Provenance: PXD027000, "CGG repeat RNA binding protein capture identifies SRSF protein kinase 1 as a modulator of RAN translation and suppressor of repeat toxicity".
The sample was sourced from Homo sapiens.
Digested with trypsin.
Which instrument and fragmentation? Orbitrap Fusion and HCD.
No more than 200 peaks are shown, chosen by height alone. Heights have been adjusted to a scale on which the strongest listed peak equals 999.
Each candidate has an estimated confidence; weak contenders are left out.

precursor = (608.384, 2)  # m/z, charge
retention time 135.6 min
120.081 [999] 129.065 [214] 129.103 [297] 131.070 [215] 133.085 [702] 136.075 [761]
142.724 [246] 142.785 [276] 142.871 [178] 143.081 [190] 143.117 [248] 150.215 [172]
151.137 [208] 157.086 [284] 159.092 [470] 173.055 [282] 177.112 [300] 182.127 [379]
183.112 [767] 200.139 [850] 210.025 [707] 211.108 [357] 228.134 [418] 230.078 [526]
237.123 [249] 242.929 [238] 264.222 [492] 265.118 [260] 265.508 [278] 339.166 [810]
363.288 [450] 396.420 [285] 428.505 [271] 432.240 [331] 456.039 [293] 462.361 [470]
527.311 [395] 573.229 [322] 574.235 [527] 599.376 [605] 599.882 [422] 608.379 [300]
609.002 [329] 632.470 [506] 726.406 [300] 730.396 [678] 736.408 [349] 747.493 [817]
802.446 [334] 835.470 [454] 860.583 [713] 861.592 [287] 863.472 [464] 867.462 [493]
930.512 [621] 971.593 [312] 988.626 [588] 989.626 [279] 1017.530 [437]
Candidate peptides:
- QVQIDGLVVLK[+4.0251] | 0.99
Molecular formula: C55H94[2H]4N14O16; Calculated mass: 1214.7536 Da; Matched intensity: 39%; Backbone bonds with an ion: 8 of 10; Protein: Eukaryotic translation initiation factor 3 subunit H (EIF3H, O15372); Position in protein: 38-48; Protein's organism: Homo sapiens; Order taken from the database: Q1-V2, G6-L7
Ions assigned:
* 151.137 = y1
* 200.139 = a2
* 211.108 = b2-NH3
* 228.134 = b2
* 264.222 = y2
* 339.166 = b3-NH3
* 363.288 = y3
* 462.361 = y4
* 599.376 = parent-H2O++
* 599.882 = parent-H2O++ isotope
* 608.379 = parent++
* 632.470 = y6
* 736.408 = b7-H2O
* 747.493 = y7
* 835.470 = b8-H2O
* 860.583 = y8
* 861.592 = y8 isotope
* 971.593 = y9-NH3
* 988.626 = y9
* 989.626 = y9 isotope